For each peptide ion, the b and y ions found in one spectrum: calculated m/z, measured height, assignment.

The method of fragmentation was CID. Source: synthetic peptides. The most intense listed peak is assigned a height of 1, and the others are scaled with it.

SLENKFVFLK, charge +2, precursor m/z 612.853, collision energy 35
201.123  0.214 [b2]
260.197  0.257 [y2]
330.166  0.114 [b3]
391.252  0.029 [y6++]
407.265  0.657 [y3]
409.724  0.014 [b7++]
444.209  0.100 [b4]
448.274  0.414 [y7++]
483.258  0.043 [b8++]
506.334  0.400 [y4]
512.795  0.700 [y8++]
569.337  0.214 [y9++]
572.304  0.129 [b5]
653.402  1.000 [y5]
719.372  0.229 [b6]
781.497  0.371 [y6]
818.441  0.643 [b7]
895.540  0.943 [y7]
965.509  0.586 [b8]
1024.583  0.914 [y8]
1078.593  0.814 [b9]

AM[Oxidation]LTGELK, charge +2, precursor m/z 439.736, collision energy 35
219.080  0.254 [b2]
260.197  0.190 [y2]
332.164  0.159 [b3]
404.218  0.286 [y7++]
433.212  0.111 [b4]
446.261  0.079 [y4]
547.309  0.333 [y5]
619.276  0.111 [b6]
660.393  1.000 [y6]

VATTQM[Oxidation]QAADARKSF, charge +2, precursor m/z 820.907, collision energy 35
537.314  0.200 [y4]
608.352  1.000 [y5]
630.804  0.067 [b12++]
634.806  0.133 [y11++]
685.330  0.400 [y12++]
694.851  0.333 [b13++]
723.378  0.400 [y6]
735.854  0.733 [y13++]
738.367  0.600 [b14++]
771.372  0.333 [y14++]
776.361  0.133 [b7]
794.416  0.200 [y7]
865.453  0.267 [y8]
918.435  0.067 [b9]
993.511  0.200 [y9]
1033.462  0.400 [b10]
1140.547  0.267 [y10]
1260.600  0.133 [b12]
1268.605  0.067 [y11]

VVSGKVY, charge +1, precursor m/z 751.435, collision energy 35
286.176  0.020 [b3]
343.198  0.020 [b4]
409.245  0.020 [y3]
466.266  0.030 [y4]
471.293  0.390 [b5]
553.298  0.150 [y5]
570.361  1.000 [b6]

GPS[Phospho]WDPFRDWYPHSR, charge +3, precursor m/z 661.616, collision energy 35
200.109  0.010 [y3++]
248.635  0.080 [y4++]
262.151  0.030 [y2]
322.080  0.100 [b3]
330.167  0.030 [y5++]
399.210  0.060 [y3]
423.206  0.120 [y6++]
480.720  0.040 [y7++]
496.263  0.780 [y4]
508.159  0.020 [b4]
512.208  0.040 [b8++]
558.770  0.140 [y8++]
569.721  0.080 [b9++]
623.186  0.500 [b5]
632.305  0.060 [y9++]
680.831  1.000 [y10++]
720.239  0.010 [b6]
738.344  0.610 [y11++]
744.293  0.170 [b11++]
831.384  0.510 [y12++]
845.405  0.070 [y6]
861.348  0.030 [b13++]
867.307  0.060 [b7]
904.865  0.010 [b14++]
914.883  0.060 [y13++]
960.432  0.040 [y7]
1023.408  0.030 [b8]
1138.435  0.050 [b9]
1487.578  0.020 [b11]